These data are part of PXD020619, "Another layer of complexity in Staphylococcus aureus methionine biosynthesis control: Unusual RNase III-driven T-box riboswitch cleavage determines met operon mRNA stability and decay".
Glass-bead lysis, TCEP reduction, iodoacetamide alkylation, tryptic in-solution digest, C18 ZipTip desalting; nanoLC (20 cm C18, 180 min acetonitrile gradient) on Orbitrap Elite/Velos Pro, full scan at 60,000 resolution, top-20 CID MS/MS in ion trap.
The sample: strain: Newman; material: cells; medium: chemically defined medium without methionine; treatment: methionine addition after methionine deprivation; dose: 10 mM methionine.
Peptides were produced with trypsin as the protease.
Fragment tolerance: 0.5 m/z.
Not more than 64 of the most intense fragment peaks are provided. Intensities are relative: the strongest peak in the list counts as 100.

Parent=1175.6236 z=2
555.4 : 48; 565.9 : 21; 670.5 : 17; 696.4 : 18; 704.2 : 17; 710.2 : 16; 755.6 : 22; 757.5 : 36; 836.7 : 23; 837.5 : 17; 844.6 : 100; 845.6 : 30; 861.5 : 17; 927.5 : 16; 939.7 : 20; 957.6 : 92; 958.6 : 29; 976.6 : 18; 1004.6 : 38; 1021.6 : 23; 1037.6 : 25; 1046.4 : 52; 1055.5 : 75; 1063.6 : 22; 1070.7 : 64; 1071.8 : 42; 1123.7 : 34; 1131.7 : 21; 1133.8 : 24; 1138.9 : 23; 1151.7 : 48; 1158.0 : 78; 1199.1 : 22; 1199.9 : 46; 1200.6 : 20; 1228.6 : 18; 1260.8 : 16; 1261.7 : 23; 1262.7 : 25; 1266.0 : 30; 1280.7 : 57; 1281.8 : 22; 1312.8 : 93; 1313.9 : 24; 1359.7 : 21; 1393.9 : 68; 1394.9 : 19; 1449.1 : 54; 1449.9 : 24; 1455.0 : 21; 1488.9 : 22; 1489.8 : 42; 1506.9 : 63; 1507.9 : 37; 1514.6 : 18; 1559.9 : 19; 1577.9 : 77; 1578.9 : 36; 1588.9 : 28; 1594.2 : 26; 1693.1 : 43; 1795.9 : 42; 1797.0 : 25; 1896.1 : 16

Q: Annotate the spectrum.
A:
y5 555.4
y6 670.5
y7 757.5
y8 844.6
y9 957.6
y10 1070.7
y11 1199.9
y12 1312.8
y13 1449.1
y14 1577.9
y15 1693.1
y18++ 1004.6
y19++ 1055.5
b10 1151.7
b11 1280.7
b12 1393.9
b13 1506.9
b16 1795.9
y14-H2O 1559.9
b9-NH3 1021.6
b10-H2O 1133.8
b11-H2O 1262.7
b13-H2O 1488.9
y8 13C 845.6
y9 13C 958.6
y10 13C 1071.8
b11 13C 1281.8
y12 13C 1313.9
b12 13C 1394.9
y13 13C 1449.9
b13 13C 1507.9
y14 13C 1578.9
b16 13C 1797.0

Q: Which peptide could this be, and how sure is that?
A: LQTLSDDEK[Label:13C(6)15N(2)]LELLSSDGMLVK[Label:13C(6)15N(2)]
Reliability: confident, 99%

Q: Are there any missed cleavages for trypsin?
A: No missed cleavages.

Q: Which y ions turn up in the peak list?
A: y5, y6, y7, y8, y9, y10, y11, y12, y13, y14, y15, y18 and y19.